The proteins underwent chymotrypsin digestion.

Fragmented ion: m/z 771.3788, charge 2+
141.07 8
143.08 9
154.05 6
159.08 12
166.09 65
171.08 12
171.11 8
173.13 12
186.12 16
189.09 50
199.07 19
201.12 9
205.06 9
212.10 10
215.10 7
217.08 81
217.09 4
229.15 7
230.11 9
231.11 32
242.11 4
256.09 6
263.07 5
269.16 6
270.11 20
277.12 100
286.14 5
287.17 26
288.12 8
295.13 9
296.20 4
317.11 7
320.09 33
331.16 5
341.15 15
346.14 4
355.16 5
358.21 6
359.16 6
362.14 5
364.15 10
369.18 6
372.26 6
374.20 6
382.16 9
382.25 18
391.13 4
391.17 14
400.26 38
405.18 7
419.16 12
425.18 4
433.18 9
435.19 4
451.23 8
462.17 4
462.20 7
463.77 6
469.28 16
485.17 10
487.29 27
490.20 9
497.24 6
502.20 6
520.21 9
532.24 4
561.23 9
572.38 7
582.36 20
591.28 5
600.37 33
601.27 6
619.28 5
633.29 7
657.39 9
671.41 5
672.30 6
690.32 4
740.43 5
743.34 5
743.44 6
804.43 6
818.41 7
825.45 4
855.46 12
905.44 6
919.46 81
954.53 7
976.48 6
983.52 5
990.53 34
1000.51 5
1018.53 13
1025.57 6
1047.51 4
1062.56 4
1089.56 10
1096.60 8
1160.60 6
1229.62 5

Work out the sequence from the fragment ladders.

Converting the precursor at m/z 771.3788 (2+) to neutral mass gives 1540.743 Da.

y series | from C-terminus | start H2O + H+ (19.018):
y1 166.09: +147.07 = F
y2 295.13: +129.04 = E
y3 382.16: +87.03 = S
Last y ion to whole peptide (MH+): 1159.59 = residues left unassigned

In the b series, reading runs from the N-terminus and begins at a proton (1.007):
b2 159.08: +158.07 = perhaps A + S, or G + T (order unknown)
b3 287.17: +128.09 = K
b4 400.26: +113.09 = L/I
b5 487.29: +87.03 = S
b6 600.37: +113.08 = L/I
b7 657.39: +57.02 = G
b8 804.43: +147.04 = M(+15.99)
b9 919.46: +115.03 = D
b10 1018.53: +99.07 = V
b11 1089.56: +71.03 = A
b12 1160.60: +71.04 = A
How far from the last b ion to MH+ minus water? 363.14 = residues left unassigned

Reading, N- to C-terminus: (158.07 Da)KLSLGM(+15.99)DVAASEF (unresolved stretches are given as masses). Read L as L or I.

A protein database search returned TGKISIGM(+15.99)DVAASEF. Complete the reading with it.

Gap 158.07 -> TG (158.069)
Calculated mass 1540.744 Da; observed 1540.743 Da.

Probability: 99%
Assignments: [(141.07, "b_2-H2O+"), (143.08, "internal-AA"), (159.08, "b_2+"), (166.09, "y_1+"), (171.11, "internal-IG"), (173.13, "internal-IS-CO"), (186.12, "internal-GK"), (189.09, "internal-SE-CO"), (199.07, "internal-SE-H2O"), (201.12, "internal-IS"), (205.06, "internal-GM(+15.99)"), (212.10, "internal-AAS-H2O"), (215.10, "internal-DV"), (217.08, "internal-SE"), (230.11, "internal-AAS"), (263.07, "internal-M(+15.99)D"), (269.16, "b_3-H2O+"), (270.11, "internal-ASE-H2O"), (277.12, "y_2-H2O+"), (286.14, "internal-DVA"), (287.17, "b_3+"), (288.12, "internal-ASE"), (295.13, "y_2+"), (320.09, "internal-GM(+15.99)D"), (359.16, "internal-AASE"), (362.14, "internal-M(+15.99)DV"), (364.15, "y_3-H2O+"), (372.26, "a_4+"), (382.16, "y_3+"), (382.25, "b_4-H2O+"), (400.26, "b_4+"), (405.18, "internal-SIGM(+15.99)"), (419.16, "internal-GM(+15.99)DV"), (433.18, "internal-IGM(+15.99)D"), (435.19, "y_4-H2O+"), (451.23, "b_9-H2O++"), (469.28, "b_5-H2O+"), (487.29, "b_5+"), (572.38, "a_6+"), (582.36, "b_6-H2O+"), (600.37, "b_6+"), (657.39, "b_7+"), (740.43, "b_8-CH4SO+"), (804.43, "b_8+"), (855.46, "b_9-CH4SO+"), (919.46, "b_9+"), (954.53, "b_10-CH4SO+"), (990.53, "a_10+"), (1000.51, "b_10-H2O+"), (1018.53, "b_10+"), (1025.57, "b_11-CH4SO+"), (1089.56, "b_11+"), (1096.60, "b_12-CH4SO+"), (1160.60, "b_12+"), (1229.62, "b_13-H2O+")]